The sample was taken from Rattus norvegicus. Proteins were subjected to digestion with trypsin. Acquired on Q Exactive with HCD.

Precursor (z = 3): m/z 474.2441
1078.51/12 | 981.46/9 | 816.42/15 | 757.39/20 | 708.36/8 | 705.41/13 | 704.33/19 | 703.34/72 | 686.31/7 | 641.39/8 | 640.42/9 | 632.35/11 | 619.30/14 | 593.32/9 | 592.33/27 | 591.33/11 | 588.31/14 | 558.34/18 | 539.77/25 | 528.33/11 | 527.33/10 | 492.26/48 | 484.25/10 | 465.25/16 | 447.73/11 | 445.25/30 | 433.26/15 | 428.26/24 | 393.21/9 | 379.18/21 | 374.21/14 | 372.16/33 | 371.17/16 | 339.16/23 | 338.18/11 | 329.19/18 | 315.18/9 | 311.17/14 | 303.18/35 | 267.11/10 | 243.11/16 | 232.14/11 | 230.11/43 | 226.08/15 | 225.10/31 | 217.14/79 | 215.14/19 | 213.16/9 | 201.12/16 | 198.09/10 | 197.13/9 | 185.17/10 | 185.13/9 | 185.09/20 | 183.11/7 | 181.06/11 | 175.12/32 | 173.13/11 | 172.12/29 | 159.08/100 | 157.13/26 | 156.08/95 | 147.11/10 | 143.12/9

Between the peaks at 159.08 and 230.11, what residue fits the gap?
Measured gap 71.03 versus residue mass 71.04: a match to alanine (A).

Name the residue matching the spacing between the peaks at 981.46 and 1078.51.
The residue mass of proline (P) is 97.05, which matches the gap of 97.05.

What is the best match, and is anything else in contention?
SAALPSHSSVISQH 0.99

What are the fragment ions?
y1+ = 156.08 | b2+ = 159.08 | b3+ = 230.11 | y2-NH3+ = 267.11 | y3+ = 371.17 | y8++ = 447.73 | y4+ = 484.25 | y10++ = 539.77 | y7+ = 757.39 | y9+ = 981.46 | y10+ = 1078.51